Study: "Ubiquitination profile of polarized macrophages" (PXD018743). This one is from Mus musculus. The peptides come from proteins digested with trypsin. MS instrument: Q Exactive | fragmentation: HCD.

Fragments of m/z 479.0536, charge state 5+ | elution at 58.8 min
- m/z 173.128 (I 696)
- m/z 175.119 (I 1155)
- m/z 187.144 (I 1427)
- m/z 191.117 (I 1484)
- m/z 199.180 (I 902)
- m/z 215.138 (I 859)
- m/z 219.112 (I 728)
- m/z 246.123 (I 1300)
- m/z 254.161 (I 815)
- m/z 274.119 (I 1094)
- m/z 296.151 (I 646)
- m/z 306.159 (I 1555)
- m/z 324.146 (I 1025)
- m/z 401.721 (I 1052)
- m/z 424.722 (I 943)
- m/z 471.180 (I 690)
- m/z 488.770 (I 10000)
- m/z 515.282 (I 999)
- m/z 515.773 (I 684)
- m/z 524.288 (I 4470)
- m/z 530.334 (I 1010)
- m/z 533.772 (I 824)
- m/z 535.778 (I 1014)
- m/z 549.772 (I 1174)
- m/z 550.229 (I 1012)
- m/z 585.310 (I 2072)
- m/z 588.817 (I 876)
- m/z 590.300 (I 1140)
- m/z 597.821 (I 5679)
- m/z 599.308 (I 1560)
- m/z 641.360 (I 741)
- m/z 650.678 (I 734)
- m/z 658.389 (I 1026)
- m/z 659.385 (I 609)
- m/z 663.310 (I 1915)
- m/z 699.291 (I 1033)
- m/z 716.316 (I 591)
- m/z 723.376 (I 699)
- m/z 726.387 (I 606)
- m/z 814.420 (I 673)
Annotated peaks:
y3^2 +PHK 191.117
y7 723.376
y9^2 +PR 488.770
y10^2 +A 524.288
y11^2 +F 597.821
y14^2 +TGV 726.387
b2 +HW 324.146
b3 +M[+15.9949] 471.180
b5 +LD 699.291
b9^2 549.772
b10^2 +V 599.308
y10-H2O^2 515.282
y10-NH3^2 515.773
y11-H2O^2 588.817
b10-H2O^2 590.300
a2 296.151
int. LT-CO 187.144
int. LT 215.138
int. FA 219.112
int. PR 254.161
Interpretation: HWM[+15.9949]LDKLTGVFAPRPSTGPHK
Certainty: confident
Alternatives: none close
PTMs: oxidation on M3
Formula: C109H167N31O28S
Monoisotopic mass: 2390.2318 Da
Precursor error: -0.1 ppm
Bonds covered: 10 of 20
Species: Mus musculus
Precursor neutral mass: 2390.232 Da
Order not shown by the fragments: H1-W2, L4-D5, K6-L7, T8-G9, P13-R14, P15-G18, P19-K21